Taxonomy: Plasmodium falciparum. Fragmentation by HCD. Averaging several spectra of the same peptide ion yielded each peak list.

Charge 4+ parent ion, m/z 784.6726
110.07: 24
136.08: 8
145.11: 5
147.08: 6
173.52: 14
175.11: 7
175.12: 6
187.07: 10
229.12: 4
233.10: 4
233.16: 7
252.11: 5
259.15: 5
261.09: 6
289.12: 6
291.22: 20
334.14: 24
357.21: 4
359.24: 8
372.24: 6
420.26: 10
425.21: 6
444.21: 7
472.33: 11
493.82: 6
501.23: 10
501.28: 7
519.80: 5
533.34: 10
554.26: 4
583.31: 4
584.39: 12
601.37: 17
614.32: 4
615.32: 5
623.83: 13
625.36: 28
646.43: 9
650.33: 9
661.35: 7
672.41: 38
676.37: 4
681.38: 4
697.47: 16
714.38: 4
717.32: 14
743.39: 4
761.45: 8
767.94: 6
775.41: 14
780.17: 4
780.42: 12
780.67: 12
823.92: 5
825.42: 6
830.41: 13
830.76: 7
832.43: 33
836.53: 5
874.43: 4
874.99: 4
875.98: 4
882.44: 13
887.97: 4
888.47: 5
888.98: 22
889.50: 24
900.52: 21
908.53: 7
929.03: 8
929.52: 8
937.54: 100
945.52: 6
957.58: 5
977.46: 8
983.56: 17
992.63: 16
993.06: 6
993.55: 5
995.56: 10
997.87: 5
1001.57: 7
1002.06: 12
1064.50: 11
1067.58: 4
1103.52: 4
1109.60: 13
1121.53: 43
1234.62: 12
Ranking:
- (+144.10)-NIYDENK(+144.10)GVLDNLLHNSFDLIEK(+144.10) - confident
Modified residues: an iTRAQ 4-plex tag on the N-terminus, an iTRAQ 4-plex tag on K7 and an iTRAQ 4-plex tag on K23
Formula: C132[13C]9H223N34[15N]3O43
Backbone bonds with an ion: 17 of 22
Stretches of unproven order: Y3-D4, E5-K7, G8-V9, L10-D11
Fragment annotation: 832.43 = b(12)++; 110.07 = imm H; 888.98 = b(13)++; 291.22 = y(1); 775.41 = b(11)++; 623.83 = y(9)++; 1109.60 = y(8); 780.67 = parent-NH3++++ M+1; 780.42 = parent-NH3++++; 533.34 = y(3); 995.56 = y(7); 420.26 = y(2); 646.43 = y(4); 650.33 = b(4); 136.08 = imm Y; 761.45 = y(5); 830.76 = b(19)+++; 908.53 = y(6); 661.35 = b(9)++; 372.24 = b(2); 945.52 = b(14)++; 823.92 = b(12)-NH3++; 145.11 = tag ion; 259.15 = b(1); 615.32 = y(9)-NH3++; 676.37 = b(15)+++; 743.39 = b(17)+++; 714.38 = b(16)+++; 780.17 = parent-H2O++++; 583.31 = b(7)++